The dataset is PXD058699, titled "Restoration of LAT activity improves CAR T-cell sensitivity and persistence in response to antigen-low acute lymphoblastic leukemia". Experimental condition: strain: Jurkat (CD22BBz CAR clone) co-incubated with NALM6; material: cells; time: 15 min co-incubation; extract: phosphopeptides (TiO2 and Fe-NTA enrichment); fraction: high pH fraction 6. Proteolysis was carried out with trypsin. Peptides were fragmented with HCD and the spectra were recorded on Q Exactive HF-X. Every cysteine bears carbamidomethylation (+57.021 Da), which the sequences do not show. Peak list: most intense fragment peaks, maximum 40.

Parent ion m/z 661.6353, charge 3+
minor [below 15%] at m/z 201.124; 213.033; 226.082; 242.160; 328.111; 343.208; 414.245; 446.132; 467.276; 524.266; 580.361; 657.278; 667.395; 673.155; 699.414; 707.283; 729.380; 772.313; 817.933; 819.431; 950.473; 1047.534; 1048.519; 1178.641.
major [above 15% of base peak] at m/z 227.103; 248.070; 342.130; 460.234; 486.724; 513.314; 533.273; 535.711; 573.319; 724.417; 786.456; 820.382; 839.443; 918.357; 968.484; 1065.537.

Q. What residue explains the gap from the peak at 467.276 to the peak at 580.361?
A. The gap equals 113.085 and corresponds to leucine or isoleucine (L/I), which has a residue mass of 113.084.

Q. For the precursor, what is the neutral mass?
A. 1981.884 Da, from (m/z − 1.00728) × 3.

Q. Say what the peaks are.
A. 467.28 y4+; 580.36 y5+; 667.40 y6+; 724.42 y7+; 839.44 y8+; 968.48 y9+; 1065.54 y10+; 533.27 y10++; 248.07 b2+; 673.16 b5+; 918.36 b7+; 950.47 y9-H2O+; 1047.53 y10-H2O+; 1048.52 y10-NH3+; 524.27 y10-H2O++; 819.43 y15-H3PO4++; 446.13 b4-H3PO4+; 820.38 b7-H3PO4+; 201.12 internal-SL; 227.10 internal-PE; 342.13 internal-PED

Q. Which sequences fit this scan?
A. SCS(ph)EEK(+4)IPEDGSLNTTK(+4) - secure

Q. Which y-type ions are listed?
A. y4, y5, y6, y7, y8, y9 and y10.

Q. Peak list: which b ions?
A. b2, b5 and b7.

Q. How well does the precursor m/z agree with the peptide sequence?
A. Calculation gives m/z 661.6337, hence an error of +2.5 ppm.